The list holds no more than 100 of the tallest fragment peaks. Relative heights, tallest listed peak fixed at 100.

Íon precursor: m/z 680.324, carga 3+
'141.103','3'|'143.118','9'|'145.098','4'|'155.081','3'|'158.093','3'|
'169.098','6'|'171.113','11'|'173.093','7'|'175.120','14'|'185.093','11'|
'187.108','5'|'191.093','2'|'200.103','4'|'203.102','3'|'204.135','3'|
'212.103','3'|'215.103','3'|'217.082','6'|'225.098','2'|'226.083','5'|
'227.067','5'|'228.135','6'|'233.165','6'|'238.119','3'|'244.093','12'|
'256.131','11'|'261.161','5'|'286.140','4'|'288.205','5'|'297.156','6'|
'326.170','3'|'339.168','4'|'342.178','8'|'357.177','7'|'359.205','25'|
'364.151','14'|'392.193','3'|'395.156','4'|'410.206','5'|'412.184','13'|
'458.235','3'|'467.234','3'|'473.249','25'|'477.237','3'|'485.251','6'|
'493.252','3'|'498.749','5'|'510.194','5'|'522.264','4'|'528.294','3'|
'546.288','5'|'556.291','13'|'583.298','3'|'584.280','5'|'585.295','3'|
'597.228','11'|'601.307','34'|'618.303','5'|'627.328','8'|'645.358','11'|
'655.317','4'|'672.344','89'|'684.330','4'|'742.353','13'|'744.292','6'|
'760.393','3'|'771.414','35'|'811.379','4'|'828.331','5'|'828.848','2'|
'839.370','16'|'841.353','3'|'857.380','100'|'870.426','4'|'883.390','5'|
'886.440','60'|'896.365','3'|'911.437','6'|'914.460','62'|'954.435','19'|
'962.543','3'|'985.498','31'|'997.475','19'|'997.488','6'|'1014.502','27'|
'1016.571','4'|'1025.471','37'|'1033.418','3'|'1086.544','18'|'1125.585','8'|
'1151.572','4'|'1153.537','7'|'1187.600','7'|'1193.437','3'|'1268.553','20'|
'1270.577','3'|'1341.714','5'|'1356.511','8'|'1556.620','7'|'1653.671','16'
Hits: {"LFSHAADDPAQDVAQNPSR": "99%"}
Share of listed intensity explained: 64%; Bonds covered: 15 of 18; From protein: Indole-3-glycerol phosphate synthase (SRIMR7_08615, A0ABY3YXV2); Protein positions: 150-168; Protein's organism: Streptomyces rimosus; Neutral mass: 2037.950 Da; Order not shown by the fragments: L1-F2, S3-H4, P17-S18
Identified fragments:
| m/z | ion |
|---|---|
| 175.120 | y1 |
| 359.205 | y3 |
| 473.249 | y4 |
| 601.307 | y5 |
| 672.344 | y6 |
| 771.414 | y7 |
| 886.440 | y8 |
| 1014.502 | y9 |
| 261.161 | b2 |
| 485.251 | b4 |
| 556.291 | b5 |
| 627.328 | b6 |
| 742.353 | b7 |
| 857.380 | b8 |
| 954.435 | b9 |
| 1025.471 | b10 |
| 1153.537 | b11 |
| 1268.553 | b12 |
| 158.093 | y1-NH3 |
| 342.178 | y3-NH3 |
| 583.298 | y5-H2O |
| 584.280 | y5-NH3 |
| 655.317 | y6-NH3 |
| 997.475 | y9-NH3 |
| 498.749 | y9-H2O^2+ |
| 839.370 | b8-H2O |
| 233.165 | a2 |
| 528.294 | a5 |
| 141.103 | int(PA-CO) |
| 143.118 | int(VA-CO) |
| 169.098 | int(PA) |
| 171.113 | int(VA) |
| 185.093 | int(PS) |
| 187.108 | int(DV-CO) |
| 200.103 | int(AQ) |
| 212.103 | int(NP) |
| 215.103 | int(DV) |
| 225.098 | int(SH) |
| 244.093 | int(QD) |
| 286.140 | int(DVA) |
| 297.156 | int(PAQ) |
| 412.184 | int(DPAQ) |

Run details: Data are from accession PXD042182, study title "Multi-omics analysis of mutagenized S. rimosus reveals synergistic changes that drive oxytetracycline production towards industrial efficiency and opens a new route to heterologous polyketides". The sample analysed here came from Streptomyces rimosus subsp. rimosus. Sample conditions: material: cells. Enzymatic digestion was performed using trypsin. Acquisition instrument: Q Exactive HF. Fragment m/z values are singly charged equivalents where a charge could be assigned, and as recorded otherwise.